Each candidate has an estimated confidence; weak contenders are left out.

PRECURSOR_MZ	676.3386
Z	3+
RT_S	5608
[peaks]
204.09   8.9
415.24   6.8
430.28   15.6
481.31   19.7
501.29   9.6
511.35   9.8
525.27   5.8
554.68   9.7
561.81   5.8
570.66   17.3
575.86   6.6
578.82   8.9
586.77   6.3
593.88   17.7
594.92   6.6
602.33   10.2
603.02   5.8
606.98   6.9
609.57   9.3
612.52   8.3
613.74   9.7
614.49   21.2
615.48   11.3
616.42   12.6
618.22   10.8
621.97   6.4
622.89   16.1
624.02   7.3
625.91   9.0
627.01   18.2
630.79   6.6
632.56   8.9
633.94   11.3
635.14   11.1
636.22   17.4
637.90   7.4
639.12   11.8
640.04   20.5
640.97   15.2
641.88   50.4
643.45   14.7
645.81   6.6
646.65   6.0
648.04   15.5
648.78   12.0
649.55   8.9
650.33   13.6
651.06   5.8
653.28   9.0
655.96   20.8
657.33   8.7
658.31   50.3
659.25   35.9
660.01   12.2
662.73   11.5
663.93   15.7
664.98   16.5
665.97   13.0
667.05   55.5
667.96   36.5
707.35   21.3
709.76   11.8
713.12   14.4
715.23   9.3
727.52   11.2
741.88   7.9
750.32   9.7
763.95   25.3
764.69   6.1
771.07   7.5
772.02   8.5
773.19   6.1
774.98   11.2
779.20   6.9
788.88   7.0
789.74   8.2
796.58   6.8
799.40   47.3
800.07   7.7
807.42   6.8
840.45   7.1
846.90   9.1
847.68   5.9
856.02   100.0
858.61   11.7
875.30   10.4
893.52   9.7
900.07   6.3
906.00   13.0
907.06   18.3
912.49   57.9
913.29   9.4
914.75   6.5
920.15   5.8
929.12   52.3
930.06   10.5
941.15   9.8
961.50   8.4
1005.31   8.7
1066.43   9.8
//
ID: AVAGDTSGDYESM(+15.99)LLALLGK (confidence 0.99)
PTMs: oxidation on M13
Chemical formula: C87H143N21O32S
Calculated monoisotopic mass: 2025.9929 Da
Intensity explained: 33%
Observed mass: 2025.994 Da
Residues whose order the peaks leave open: A1-V2, G4-D5, T6-S7, G8-E11, S12-M13
Peak assignments:
| m/z | ion |
|---|---|
| 204.09 | y2 |
| 430.28 | y4 |
| 501.29 | y5 |
| 602.33 | b7 |
| 614.49 | y6 |
| 615.48 | y6+i |
| 641.88 | b13-H2O²⁺ |
| 707.35 | b14²⁺ |
| 727.52 | y7 |
| 763.95 | b15²⁺ |
| 799.40 | b16²⁺ |
| 807.42 | y15²⁺ |
| 856.02 | b17²⁺ |
| 893.52 | y17²⁺ |
| 912.49 | b18²⁺ |
| 929.12 | y18²⁺ |
| 941.15 | b19²⁺ |
| 961.50 | y9 |
| 1066.43 | b11 |

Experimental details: For digestion, trypsin was used. Precursor fragmentation: CID. Fragment masses are of low resolution, good to about 0.5 m/z.